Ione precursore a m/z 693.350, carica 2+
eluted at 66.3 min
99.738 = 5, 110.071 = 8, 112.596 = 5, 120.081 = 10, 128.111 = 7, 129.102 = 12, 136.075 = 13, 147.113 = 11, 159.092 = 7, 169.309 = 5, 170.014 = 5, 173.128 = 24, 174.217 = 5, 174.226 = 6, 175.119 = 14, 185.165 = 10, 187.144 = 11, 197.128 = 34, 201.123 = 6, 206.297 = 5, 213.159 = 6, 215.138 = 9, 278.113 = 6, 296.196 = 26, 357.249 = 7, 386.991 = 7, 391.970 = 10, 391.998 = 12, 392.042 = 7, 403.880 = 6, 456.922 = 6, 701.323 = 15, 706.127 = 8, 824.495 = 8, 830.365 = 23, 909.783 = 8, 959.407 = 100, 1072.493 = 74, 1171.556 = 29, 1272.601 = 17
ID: ITVIEEYFESR (99%)
Modified residues: none; Calculated monoisotopic mass: 1384.6874 Da; Share of listed intensity explained: 72%; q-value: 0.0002; Source protein: Hemicentin-1 (A0A5K4FDL1); Residues: 703-713; Measured neutral mass: 1384.685 Da
Fragment ions:
99.738 = 5 <?>, 110.071 = 8 <?>, 112.596 = 5 <?>, 120.081 = 10 <immonium F>, 128.111 = 7 <?>, 129.102 = 12 <?>, 136.075 = 13 <immonium Y>, 147.113 = 11 <?>, 159.092 = 7 <?>, 169.309 = 5 <?>, 170.014 = 5 <?>, 173.128 = 24 <TV-CO internal>, 174.217 = 5 <?>, 174.226 = 6 <?>, 175.119 = 14 <y1>, 185.165 = 10 <VI-CO internal>, 187.144 = 11 <a2>, 197.128 = 34 <b2-H2O>, 201.123 = 6 <TV internal>, 206.297 = 5 <?>, 213.159 = 6 <VI internal>, 215.138 = 9 <b2>, 278.113 = 6 <?>, 296.196 = 26 <b3-H2O>, 357.249 = 7 <?>, 386.991 = 7 <?>, 391.970 = 10 <?>, 391.998 = 12 <?>, 392.042 = 7 <?>, 403.880 = 6 <?>, 456.922 = 6 <?>, 701.323 = 15 <y5>, 706.127 = 8 <?>, 824.495 = 8 <?>, 830.365 = 23 <y6>, 909.783 = 8 <?>, 959.407 = 100 <y7>, 1072.493 = 74 <y8>, 1171.556 = 29 <y9>, 1272.601 = 17 <y10>

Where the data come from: Organism(s): Schistosoma mansoni. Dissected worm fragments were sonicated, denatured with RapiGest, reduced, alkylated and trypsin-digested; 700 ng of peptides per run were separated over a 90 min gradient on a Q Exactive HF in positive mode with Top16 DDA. Recorded for this sample: material: esophageal fragment of adult worm; time: adult, 45 days after mouse infection. Enzyme: trypsin. Recorded on Q Exactive HF.